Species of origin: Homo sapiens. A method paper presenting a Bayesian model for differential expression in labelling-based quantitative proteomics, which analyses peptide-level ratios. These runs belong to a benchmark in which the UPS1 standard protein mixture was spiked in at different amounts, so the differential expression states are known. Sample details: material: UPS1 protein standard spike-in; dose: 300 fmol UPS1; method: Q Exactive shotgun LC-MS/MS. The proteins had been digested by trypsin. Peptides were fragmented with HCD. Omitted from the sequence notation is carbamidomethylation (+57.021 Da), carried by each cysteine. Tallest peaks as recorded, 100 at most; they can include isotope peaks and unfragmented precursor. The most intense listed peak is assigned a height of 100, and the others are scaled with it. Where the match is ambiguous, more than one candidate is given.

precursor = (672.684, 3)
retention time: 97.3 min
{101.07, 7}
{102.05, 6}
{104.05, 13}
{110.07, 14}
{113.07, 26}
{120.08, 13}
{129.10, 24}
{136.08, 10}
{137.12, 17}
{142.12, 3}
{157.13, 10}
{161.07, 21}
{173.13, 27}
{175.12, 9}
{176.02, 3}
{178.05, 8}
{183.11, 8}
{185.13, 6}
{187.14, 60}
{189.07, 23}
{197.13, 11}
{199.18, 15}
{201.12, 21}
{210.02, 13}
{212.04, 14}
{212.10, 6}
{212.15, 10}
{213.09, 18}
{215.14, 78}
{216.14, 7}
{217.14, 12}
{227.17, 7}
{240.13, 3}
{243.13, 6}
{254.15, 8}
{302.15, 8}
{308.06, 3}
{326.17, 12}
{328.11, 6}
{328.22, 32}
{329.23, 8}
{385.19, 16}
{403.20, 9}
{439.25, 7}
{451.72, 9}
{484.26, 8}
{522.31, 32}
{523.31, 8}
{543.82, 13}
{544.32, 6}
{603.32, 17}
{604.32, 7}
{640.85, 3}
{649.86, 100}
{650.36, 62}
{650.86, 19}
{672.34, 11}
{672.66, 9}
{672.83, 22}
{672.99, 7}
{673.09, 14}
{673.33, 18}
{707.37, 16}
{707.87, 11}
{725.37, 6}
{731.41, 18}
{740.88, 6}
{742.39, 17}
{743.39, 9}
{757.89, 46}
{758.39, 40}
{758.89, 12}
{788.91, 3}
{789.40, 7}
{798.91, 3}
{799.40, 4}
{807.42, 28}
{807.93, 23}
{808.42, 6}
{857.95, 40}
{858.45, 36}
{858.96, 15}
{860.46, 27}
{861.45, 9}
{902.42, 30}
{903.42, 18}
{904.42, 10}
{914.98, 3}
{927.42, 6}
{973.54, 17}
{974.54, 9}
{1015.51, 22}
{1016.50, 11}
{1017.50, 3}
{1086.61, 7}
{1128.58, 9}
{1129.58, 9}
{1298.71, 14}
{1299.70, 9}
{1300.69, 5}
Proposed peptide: GMITVTDPDLIEKSNLNR
Confidence in the match: 0.99
Mods: none; Formula: C85H146N24O30S; Theoretical neutral mass: 2015.0357 Da; Intensity explained: 46%; Source protein: Ubiquitin-like modifier-activating enzyme 6 (UBA6, A0AVT1); Position in protein: 491-508; Organism: Homo sapiens
Peak labels:
- immonium E, 102.05
- immonium M, 104.05
- a2, 161.07
- y1, 175.12
- b2, 189.07
- b3, 302.15
- internal PDL, 326.17
- internal DPD, 328.11
- b4-H2O, 385.19
- b4, 403.20
- b5-H2O, 484.26
- y9 2+, 543.82
- y9 2+ isotope, 544.32
- b6, 603.32
- b6 isotope, 604.32
- y11-H2O 2+, 640.85
- y11 2+, 649.86
- y11 2+ isotope, 650.36
- y11 2+ 2nd isotope, 650.86
- b13 2+, 707.37
- b13 2+ isotope, 707.87
- y6, 731.41
- y13 2+, 757.89
- y13 2+ isotope, 758.39
- y13 2+ 2nd isotope, 758.89
- b15-H2O 2+, 798.91
- b15-H2O 2+ isotope, 799.40
- y14 2+, 807.42
- y14 2+ isotope, 807.93
- y15 2+, 857.95
- y15 2+ isotope, 858.45
- y15 2+ 2nd isotope, 858.96
- y7, 860.46
- y7 isotope, 861.45
- y8, 973.54
- y8 isotope, 974.54
- y11, 1298.71